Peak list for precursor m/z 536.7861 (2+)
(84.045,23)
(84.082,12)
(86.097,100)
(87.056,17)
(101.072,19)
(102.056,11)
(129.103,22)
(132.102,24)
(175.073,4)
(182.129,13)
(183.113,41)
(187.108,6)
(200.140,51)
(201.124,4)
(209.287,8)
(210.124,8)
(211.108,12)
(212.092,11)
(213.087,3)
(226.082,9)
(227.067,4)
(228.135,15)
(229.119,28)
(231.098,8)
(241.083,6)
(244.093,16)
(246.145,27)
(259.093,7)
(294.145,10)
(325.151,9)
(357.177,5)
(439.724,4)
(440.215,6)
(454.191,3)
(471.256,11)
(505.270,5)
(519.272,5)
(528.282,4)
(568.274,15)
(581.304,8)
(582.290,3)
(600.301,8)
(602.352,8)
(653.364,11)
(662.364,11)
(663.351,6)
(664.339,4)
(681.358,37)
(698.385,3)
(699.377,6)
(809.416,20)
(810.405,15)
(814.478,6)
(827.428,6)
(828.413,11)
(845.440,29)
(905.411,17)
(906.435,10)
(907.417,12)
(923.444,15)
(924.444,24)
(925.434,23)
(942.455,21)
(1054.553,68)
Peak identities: [(86.097, "imm L/I"), (200.140, "a(2)"), (681.358, "b(6)-NH3"), (845.440, "y(7)"), (229.119, "y(2)-NH3"), (246.145, "y(2)"), (924.444, "b(8)-NH3"), (132.102, "y(1)"), (84.045, "imm E-H2O"), (809.416, "b(7)-H2O"), (101.072, "a(1)"), (87.056, "imm N"), (244.093, "int. NE"), (810.405, "b(7)-NH3"), (228.135, "b(2)"), (84.082, "imm K-NH3"), (211.108, "b(2)-NH3"), (828.413, "y(7)-NH3"), (102.056, "imm E"), (471.256, "int. VNEK"), (325.151, "b(3)-NH3"), (226.082, "int. NE-H2O"), (581.304, "b(5)-H2O"), (602.352, "y(5)"), (210.124, "b(2)-H2O"), (827.428, "b(7)"), (357.177, "y(3)-H2O"), (454.191, "b(4)-NH3"), (698.385, "b(6)"), (582.290, "b(5)-NH3")]
Candidate: QVNEKVENL, very strong, 99%
PTMs: none
Theoretical neutral mass: 1071.5560 Da
Precursor mass error: +1.5 ppm
Explained intensity: 58%
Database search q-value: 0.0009
Species: Homo sapiens
Neutral mass: 1071.558 Da

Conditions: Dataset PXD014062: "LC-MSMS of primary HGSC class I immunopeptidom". In terms of species, the sample is from Homo sapiens. Survey of the MHC class I immunopeptidome of primary high-grade serous ovarian cancer tumors to find tumor-specific antigens, including those from non-exonic and aberrantly expressed sequences. Each tumor was analysed separately, with some tumors injected twice; there are no treatment or control groups. Sample details: material: ovarian tumor tissue; clinical group: high-grade serous ovarian carcinoma; extract: MHC class I immunoprecipitated peptides (W6/32). These are peptides measured without any protease digest. Mass spectrometer: Q Exactive HF.